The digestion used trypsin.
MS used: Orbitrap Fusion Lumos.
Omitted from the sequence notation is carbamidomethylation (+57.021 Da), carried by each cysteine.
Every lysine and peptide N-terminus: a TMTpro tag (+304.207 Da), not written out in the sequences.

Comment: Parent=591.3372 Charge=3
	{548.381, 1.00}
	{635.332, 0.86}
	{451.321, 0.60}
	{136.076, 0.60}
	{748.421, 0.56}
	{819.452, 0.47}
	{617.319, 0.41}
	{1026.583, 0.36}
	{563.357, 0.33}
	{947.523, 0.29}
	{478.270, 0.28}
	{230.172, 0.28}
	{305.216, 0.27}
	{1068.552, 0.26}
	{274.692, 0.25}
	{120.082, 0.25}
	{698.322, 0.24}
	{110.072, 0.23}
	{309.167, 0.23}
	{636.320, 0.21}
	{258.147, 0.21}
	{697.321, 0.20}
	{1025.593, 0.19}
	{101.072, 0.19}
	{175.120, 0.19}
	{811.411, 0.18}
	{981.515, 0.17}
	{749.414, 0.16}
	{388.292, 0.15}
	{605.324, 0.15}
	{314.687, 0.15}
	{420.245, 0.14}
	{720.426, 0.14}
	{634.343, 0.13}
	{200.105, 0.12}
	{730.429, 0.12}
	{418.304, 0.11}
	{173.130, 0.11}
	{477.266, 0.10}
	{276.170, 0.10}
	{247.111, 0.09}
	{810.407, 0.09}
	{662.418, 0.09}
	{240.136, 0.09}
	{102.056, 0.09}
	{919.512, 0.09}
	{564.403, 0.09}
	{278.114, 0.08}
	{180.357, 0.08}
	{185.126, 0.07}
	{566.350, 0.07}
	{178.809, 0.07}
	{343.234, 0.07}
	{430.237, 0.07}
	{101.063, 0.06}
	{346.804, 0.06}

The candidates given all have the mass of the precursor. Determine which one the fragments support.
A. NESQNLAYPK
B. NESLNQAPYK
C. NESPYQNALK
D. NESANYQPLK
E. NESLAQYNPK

It is E, NESLAQYNPK. Matched b and y ions stand at 4 for A, 3 for B, 3 for C, 3 for D and 9 for E.

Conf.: 99%
Ion assignments: [(101.07, "Q immonium"), (102.06, "E immonium"), (136.08, "Y immonium"), (200.11, "int(AQ)"), (274.69, "y2++"), (278.11, "int(YN)"), (305.22, "whole tag"), (451.32, "y1"), (477.27, "y5++"), (548.38, "y2"), (617.32, "b3-H2O"), (635.33, "b3"), (662.42, "y3"), (720.43, "a4"), (748.42, "b4"), (819.45, "b5"), (947.52, "b6")]